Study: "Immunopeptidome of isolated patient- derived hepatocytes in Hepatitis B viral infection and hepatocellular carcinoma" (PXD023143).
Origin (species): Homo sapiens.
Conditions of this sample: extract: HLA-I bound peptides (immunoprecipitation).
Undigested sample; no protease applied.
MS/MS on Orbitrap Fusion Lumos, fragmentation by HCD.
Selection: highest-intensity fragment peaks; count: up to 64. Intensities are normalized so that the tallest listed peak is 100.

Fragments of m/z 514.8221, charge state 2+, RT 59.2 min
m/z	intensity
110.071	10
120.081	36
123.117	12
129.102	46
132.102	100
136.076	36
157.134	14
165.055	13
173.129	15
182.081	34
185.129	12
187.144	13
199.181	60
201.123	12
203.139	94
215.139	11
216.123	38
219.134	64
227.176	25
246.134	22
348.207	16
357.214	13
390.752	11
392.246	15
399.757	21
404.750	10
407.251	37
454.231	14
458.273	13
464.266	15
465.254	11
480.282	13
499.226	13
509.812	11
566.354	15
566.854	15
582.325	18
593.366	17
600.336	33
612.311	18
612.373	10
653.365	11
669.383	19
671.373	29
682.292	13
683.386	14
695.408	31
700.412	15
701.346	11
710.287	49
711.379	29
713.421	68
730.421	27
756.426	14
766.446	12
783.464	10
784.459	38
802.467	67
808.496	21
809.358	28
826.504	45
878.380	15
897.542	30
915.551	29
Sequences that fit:
1) ILKEQTLAL (99%)
Molecular formula: C47H85N11O14
Matched intensity: 42%
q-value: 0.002
Protein match: Kinesin-like protein KIF16B (KIF16B, Q96L93)
Residues: 432-440
Taxon: Homo sapiens
Neutral mass: 1027.630 Da
Interpreted peaks: 132.10 [y1], 203.14 [y2], 802.47 [y7], 915.55 [y8], 227.18 [b2], 612.37 [b5], 713.42 [b6], 357.21 [b6(2+)], 826.50 [b7], 897.54 [b8], 185.13 [y2-H2O], 784.46 [y7-H2O], 695.41 [b6-H2O], 348.21 [b6-H2O(2+)], 808.50 [b7-H2O], 404.75 [b7-H2O(2+)], 199.18 [a2], 187.14 [int(TL-CO)], 215.14 [int(TL)]